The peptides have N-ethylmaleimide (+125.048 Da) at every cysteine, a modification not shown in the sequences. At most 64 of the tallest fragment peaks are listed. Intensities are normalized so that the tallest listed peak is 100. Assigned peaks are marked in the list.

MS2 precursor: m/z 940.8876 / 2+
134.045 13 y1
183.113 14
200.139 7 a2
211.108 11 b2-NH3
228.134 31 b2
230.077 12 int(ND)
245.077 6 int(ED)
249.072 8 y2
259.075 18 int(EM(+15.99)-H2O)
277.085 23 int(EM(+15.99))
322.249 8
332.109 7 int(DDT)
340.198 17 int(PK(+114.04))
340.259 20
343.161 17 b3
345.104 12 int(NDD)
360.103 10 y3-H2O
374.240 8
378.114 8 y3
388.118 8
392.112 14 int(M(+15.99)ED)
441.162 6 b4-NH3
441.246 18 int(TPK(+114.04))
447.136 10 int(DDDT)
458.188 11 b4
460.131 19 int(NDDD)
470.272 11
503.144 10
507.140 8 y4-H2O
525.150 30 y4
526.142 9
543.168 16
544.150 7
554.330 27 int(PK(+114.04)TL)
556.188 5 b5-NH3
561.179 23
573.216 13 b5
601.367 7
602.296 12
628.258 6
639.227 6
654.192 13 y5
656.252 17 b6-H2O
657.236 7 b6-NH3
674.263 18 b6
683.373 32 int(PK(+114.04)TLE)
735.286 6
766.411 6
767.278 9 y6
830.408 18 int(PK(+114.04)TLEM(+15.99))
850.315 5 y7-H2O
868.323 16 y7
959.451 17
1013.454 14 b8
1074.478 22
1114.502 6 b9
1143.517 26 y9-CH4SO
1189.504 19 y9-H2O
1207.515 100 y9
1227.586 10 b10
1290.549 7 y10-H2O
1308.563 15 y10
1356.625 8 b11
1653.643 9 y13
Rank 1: INDDDTPK(+114.04)TLEM(+15.99)EDD (high)
PTMs: a diglycine remnant of ubiquitin on K8 and oxidation on M12
Intensity explained: 77%
Bonds covered: 12 of 14
Observed mass: 1879.761 Da
Termini: one end was not made by the enzyme

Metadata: The sample analysed here came from Caenorhabditis elegans. Experimental condition: material: whole worms; genotype: wild type; time: day 5 of adulthood; extract: diGly (K-ε-GG) peptide enrichment; treatment: rpn-6 RNAi. Protein cleavage by trypsin. Precursors were fragmented using HCD; instrument: Q Exactive HF.